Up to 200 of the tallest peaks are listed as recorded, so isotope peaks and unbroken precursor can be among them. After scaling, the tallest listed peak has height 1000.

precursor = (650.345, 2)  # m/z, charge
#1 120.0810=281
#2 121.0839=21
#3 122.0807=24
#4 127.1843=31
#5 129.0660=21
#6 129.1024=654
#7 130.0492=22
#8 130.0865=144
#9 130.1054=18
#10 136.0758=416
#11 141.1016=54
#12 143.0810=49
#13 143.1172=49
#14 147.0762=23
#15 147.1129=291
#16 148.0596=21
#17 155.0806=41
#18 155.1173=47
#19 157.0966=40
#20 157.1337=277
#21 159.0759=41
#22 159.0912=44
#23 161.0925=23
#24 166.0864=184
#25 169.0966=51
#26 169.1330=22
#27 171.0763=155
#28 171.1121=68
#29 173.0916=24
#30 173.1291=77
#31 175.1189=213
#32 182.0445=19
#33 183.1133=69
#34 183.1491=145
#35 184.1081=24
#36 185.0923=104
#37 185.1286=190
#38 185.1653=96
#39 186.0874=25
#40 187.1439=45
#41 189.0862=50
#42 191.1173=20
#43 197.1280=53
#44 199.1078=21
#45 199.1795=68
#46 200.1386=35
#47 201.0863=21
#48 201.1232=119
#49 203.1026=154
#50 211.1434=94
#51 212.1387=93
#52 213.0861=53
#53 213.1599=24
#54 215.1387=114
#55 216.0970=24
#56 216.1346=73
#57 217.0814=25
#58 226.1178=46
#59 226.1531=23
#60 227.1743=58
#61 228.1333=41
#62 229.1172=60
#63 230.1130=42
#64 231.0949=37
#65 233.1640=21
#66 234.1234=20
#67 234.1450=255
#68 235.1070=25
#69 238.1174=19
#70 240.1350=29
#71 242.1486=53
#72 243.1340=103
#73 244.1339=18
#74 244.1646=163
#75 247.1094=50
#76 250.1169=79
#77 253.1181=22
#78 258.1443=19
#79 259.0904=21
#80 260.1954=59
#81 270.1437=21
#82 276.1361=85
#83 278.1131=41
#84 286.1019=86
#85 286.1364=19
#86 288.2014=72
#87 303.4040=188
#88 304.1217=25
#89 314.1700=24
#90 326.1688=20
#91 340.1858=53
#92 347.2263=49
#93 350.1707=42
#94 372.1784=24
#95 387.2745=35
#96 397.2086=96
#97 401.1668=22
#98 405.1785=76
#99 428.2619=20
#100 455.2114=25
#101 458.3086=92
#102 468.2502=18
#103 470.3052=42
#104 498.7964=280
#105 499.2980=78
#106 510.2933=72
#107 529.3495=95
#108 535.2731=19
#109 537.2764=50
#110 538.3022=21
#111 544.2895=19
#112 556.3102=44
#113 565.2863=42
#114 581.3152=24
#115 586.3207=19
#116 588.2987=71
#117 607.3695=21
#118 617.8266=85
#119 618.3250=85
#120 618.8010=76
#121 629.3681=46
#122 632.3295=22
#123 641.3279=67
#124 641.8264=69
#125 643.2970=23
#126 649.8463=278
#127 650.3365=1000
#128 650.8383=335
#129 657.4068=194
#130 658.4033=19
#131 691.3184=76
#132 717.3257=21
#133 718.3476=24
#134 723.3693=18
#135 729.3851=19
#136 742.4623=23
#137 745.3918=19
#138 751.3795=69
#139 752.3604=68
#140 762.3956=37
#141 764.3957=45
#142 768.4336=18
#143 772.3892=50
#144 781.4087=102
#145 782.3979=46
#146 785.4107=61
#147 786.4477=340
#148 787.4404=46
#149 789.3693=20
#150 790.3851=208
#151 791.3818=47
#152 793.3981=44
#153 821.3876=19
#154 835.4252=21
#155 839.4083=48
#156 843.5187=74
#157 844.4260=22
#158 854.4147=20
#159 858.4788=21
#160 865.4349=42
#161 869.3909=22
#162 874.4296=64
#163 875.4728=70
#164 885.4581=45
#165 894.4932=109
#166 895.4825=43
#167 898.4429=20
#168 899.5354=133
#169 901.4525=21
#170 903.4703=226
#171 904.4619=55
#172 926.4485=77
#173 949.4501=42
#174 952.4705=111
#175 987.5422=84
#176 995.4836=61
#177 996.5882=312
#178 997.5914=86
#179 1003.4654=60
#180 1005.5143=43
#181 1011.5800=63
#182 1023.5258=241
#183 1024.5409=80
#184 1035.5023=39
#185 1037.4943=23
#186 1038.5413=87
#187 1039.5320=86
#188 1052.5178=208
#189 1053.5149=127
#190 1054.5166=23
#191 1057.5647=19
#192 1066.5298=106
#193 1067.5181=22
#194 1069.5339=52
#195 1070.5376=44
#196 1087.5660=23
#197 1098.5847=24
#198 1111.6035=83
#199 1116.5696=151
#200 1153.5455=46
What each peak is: y1 at 175.1189 | y2 at 288.2014 | y3 at 387.2745 | y4 at 458.3086 | y5 at 529.3495 | y6 at 657.4068 | y7 at 786.4477 | y8 at 899.5354 | y9 at 996.5882 | y9 2+ at 498.7964 | y10 at 1111.6035 | y10 2+ at 556.3102 | b2 at 189.0862 | b4 at 401.1668 | b6 at 643.2970 | y7-H2O at 768.4336 | b2-H2O at 171.0763 | b3-H2O at 286.1019 | b10-NH3 at 995.4836 | a2 at 161.0925 | p-NH3 2+ at 641.8264 | y9 2+ iso1 at 499.2980 | y9 iso1 at 997.5914
Peptide call: STDPLEQAAVLR [strong, 90%]
Chemical formula: C55H94N16O20
Cleavages seen: 10 of 11

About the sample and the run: Digested with trypsin. Fragmentation mode: HCD.